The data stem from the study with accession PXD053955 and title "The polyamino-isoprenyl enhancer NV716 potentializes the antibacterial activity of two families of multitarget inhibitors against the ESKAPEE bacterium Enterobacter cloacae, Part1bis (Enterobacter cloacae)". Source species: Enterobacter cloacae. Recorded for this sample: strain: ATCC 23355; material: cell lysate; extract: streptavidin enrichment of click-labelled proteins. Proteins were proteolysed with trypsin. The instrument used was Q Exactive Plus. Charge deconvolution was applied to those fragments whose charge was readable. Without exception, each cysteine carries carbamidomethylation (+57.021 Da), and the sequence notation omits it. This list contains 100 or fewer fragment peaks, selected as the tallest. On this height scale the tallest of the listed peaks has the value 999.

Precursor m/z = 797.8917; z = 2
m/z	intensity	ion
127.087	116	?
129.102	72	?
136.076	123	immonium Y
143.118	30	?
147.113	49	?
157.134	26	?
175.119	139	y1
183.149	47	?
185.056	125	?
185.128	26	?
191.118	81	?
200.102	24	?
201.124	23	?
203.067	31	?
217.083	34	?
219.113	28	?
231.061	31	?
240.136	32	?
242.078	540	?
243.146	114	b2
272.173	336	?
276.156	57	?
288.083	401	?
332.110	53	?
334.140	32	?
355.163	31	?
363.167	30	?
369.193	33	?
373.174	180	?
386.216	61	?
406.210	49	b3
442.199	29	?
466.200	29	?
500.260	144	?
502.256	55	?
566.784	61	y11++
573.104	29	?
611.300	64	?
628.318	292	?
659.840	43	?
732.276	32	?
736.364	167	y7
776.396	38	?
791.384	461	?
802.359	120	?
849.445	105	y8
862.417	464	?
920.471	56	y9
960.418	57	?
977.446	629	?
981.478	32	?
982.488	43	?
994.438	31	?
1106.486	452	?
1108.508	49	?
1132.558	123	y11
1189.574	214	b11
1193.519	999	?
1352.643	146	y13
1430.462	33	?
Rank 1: AK[Carbamyl]YGPDAIQTTGSSR (prob. 75%); [Carbamyl]-AKYGPDAIQTTGSSR (prob. 15%)
The fragments leave the site open.